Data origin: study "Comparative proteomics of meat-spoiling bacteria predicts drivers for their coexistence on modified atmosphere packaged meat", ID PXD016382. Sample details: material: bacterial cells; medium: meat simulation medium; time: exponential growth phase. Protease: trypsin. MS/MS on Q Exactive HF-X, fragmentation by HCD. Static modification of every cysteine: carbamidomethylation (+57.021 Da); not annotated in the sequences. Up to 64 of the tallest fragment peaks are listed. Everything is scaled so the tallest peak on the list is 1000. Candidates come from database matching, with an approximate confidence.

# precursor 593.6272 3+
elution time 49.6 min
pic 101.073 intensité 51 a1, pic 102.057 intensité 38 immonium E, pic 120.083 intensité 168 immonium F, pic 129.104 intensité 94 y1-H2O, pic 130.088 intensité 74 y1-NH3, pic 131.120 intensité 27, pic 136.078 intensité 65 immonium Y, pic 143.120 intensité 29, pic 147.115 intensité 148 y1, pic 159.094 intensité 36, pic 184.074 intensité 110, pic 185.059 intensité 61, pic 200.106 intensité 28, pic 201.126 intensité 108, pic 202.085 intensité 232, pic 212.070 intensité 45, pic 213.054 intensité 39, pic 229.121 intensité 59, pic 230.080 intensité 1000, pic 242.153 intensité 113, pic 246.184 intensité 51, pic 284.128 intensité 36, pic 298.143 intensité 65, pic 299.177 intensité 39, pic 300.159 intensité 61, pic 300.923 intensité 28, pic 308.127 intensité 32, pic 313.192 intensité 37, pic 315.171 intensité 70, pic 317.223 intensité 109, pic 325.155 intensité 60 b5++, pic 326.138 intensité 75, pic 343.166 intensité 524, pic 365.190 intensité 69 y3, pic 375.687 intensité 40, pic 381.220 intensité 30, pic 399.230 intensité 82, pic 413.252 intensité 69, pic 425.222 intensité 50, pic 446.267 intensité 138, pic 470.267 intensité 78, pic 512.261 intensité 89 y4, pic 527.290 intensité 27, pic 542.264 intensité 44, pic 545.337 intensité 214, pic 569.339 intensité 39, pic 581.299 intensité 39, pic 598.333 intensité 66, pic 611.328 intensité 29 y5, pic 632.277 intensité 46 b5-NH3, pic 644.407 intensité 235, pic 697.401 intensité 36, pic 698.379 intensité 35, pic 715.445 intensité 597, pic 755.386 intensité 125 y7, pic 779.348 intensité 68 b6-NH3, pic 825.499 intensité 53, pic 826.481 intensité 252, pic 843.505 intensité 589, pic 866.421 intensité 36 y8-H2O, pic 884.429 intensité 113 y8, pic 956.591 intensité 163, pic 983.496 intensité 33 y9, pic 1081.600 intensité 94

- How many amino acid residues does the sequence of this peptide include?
  It has 15 residues.

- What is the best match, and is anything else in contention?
  QNDKYFVEGSVFSMK - 0.99
Probably co-isolated: NDIQAVVEAVK, charge 2, m/z 593.34; its peaks: b2 = 230.080, y2 = 246.184, y3 = 317.223, b3 = 343.166, y4 = 446.267, b5 = 542.264, y5 = 545.337, y6 = 644.407, y7 = 715.445, y8 = 843.505, y9 = 956.591